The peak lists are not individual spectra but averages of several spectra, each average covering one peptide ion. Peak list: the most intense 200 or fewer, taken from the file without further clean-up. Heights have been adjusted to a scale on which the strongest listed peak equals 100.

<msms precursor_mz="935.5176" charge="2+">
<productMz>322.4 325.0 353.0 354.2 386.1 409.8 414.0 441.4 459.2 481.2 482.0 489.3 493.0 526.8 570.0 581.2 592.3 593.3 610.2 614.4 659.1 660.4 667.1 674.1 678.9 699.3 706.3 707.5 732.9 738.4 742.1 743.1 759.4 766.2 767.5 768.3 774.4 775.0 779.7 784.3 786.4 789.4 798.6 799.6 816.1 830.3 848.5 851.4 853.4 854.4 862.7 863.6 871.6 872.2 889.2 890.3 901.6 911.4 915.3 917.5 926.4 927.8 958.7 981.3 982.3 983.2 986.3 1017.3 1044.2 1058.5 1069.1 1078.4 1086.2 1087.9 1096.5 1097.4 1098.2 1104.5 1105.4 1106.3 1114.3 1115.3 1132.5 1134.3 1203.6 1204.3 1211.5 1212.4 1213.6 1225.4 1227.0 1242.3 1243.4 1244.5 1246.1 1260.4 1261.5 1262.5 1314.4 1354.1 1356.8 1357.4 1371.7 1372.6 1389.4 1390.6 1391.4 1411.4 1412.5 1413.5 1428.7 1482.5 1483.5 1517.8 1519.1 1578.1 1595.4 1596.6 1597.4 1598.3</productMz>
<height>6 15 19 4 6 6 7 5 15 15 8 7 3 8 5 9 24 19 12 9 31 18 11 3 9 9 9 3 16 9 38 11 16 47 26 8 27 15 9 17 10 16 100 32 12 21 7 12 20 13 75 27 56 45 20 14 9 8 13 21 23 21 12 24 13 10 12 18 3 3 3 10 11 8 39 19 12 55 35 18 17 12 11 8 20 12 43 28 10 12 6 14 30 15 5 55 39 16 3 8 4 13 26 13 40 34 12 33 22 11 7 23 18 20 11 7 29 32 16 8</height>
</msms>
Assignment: PAALKEGVSKDDAEALKK - 99%
Modified residues: none
Molecular formula: C81H140N22O28
Bond coverage: 13 of 17
Protein: Large ribosomal subunit protein bL12 (rplL, P0A7K2)
Location: 92-109
Protein's organism: Escherichia coli
Stretches of unproven order: P1-A2, A3-L4, A13-E14
Fragment annotation:
325.0 → a4+
353.0 → b4+
459.2 → y4+
481.2 → b5+
570.0 → y5-H2O+
610.2 → b6+
659.1 → y6+
667.1 → b7+
759.4 → y14++
766.2 → b8+
851.4 → y16++
853.4 → b9+ or b17-H2O++
889.2 → y8+
890.3 → y8+ iso1
926.4 → precursor-H2O++
981.3 → b10+
982.3 → b10+ iso1
1017.3 → y9+
1078.4 → b11-H2O+
1096.5 → b11+
1097.4 → b11+ iso1
1104.5 → y10+
1105.4 → y10+ iso1
1203.6 → y11+
1211.5 → b12+
1212.4 → b12+ iso1
1243.4 → y12-NH3+
1244.5 → y12-NH3+ iso1
1260.4 → y12+
1261.5 → y12+ iso1
1389.4 → y13+
1390.6 → y13+ iso1
1411.4 → b14+
1412.5 → b14+ iso1
1482.5 → b15+
1483.5 → b15+ iso1
1595.4 → b16+
1596.6 → b16+ iso1

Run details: Species sampled: Escherichia coli. Fragmentation used: CID. Fragments were measured at unit resolution, so match them within 0.5 m/z.